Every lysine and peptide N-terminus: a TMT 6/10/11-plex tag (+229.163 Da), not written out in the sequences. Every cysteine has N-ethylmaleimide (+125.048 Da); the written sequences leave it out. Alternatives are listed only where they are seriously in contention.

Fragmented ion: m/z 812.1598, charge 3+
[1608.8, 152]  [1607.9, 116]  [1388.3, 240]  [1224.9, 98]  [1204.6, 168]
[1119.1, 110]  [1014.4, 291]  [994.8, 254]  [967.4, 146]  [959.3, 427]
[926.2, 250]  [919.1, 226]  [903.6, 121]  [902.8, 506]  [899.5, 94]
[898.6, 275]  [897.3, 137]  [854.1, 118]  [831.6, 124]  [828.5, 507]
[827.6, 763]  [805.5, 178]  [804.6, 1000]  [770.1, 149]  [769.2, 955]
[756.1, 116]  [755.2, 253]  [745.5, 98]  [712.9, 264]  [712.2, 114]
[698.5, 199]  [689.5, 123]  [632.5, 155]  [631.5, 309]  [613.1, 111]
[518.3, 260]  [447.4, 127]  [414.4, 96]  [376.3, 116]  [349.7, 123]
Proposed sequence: KPIGLCCIAPVLAAK - very strong, 99%
Modifications: only the fixed ones
Formula: C104[13C]12H195N22[15N]3O26S2
Calculated monoisotopic mass: 2433.4460 Da
Mass error: +4.7 ppm
Matched intensity: 63%
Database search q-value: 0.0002
Protein's organism: Mus musculus
Observed mass: 2433.458 Da
Interpreted peaks:
m/z 804.6: b9++
m/z 769.2: b8++
m/z 827.6: y6
m/z 828.5: y6 M+1
m/z 902.8: b11++
m/z 959.3: b12++
m/z 631.5: y4
m/z 898.6: y7
m/z 712.9: b7++
m/z 518.3: y3
m/z 994.8: b13++
m/z 632.5: y4 M+1
m/z 447.4: y2
m/z 1607.9: b9
m/z 376.3: y1
m/z 414.4: y6++
m/z 899.5: y7 M+1

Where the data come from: Organism of origin: Mus musculus. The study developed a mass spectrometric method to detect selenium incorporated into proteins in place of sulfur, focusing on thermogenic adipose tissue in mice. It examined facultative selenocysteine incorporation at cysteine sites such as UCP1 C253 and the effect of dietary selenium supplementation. Proteins were subjected to digestion with trypsin. Acquired on LTQ Orbitrap Velos with CID. Expect fragment mass errors of up to 0.5 m/z.